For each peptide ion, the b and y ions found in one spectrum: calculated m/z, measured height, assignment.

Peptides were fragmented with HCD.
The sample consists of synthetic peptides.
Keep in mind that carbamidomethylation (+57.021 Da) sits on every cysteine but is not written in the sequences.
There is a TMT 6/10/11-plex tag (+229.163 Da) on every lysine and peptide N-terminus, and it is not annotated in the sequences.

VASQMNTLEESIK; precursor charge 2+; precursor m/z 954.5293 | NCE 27
329.239 64 b1
376.276 100 y1
400.276 44 b2
487.308 25 b3
489.360 20 y2
576.392 52 y3
615.366 33 b4
705.434 37 y4
746.407 33 b5
834.477 32 y5
860.450 22 b6
947.561 25 y6
961.497 18 b7
1048.609 23 y7
1074.582 20 b8
1162.652 32 y8
1203.624 28 b9
1293.692 28 y9
1332.667 27 b10
1419.699 18 b11
1421.751 13 y10
1508.783 27 y11
1532.783 20 b12
1579.820 45 y12

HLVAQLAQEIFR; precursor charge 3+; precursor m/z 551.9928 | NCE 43
175.119 24 y1
184.118 5 b1^2
240.660 13 b2^2
290.194 25 b3^2
322.187 13 y2
325.713 22 b4^2
367.229 100 b1
389.742 16 b5^2
435.271 16 y3
446.284 3 b6^2
480.313 78 b2
564.314 13 y4
579.382 34 b3
650.419 29 b4
692.373 17 y5
763.410 28 y6
778.477 13 b5
876.494 12 y7
1004.552 3 y8
1075.589 3 y9

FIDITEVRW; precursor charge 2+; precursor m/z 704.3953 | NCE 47
205.097 3 y1
361.198 5 y2
377.239 30 b1
460.267 21 y3
490.323 14 b2
589.309 2 y4
605.350 100 b3
718.434 19 b4
803.441 17 y6
819.481 13 b5
918.468 2 y7
948.524 9 b6
1031.552 3 y8

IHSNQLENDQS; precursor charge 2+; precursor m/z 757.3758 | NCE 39
106.050 1 y1
234.108 5 y2
343.254 22 b1
349.135 1 y3
405.227 100 b5^2
461.769 19 b6^2
480.313 30 b2
526.290 14 b7^2
567.345 12 b3
583.312 2 b8^2
640.825 8 b9^2
681.388 24 b4
809.447 34 b5
922.531 12 b6
1051.573 10 b7
1165.616 3 b8
1280.643 3 b9

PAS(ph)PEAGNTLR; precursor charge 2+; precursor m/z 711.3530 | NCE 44
175.119 100 y1
288.203 20 y2
327.223 5 b1
389.251 12 y3
398.260 46 b2
503.294 5 y4
560.315 11 y5
631.352 39 y6
791.354 3 b5
857.448 36 y8

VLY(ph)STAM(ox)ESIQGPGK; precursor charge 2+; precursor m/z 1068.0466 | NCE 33
329.239 71 b1
376.276 25 y1
433.297 3 y2
442.323 39 b2
530.350 56 y3
587.371 100 y4
685.352 27 b3
715.430 38 y5
772.384 12 b4
828.514 14 y6
873.432 10 b5
915.546 23 y7
944.469 14 b6
1044.589 14 y8
1091.505 4 b7
1191.624 5 y9
1220.547 6 b8
1262.661 3 y10
1307.579 2 b9
1363.709 2 y11
1450.741 4 y12
1548.722 6 b11
1605.743 2 b12
1806.855 2 y14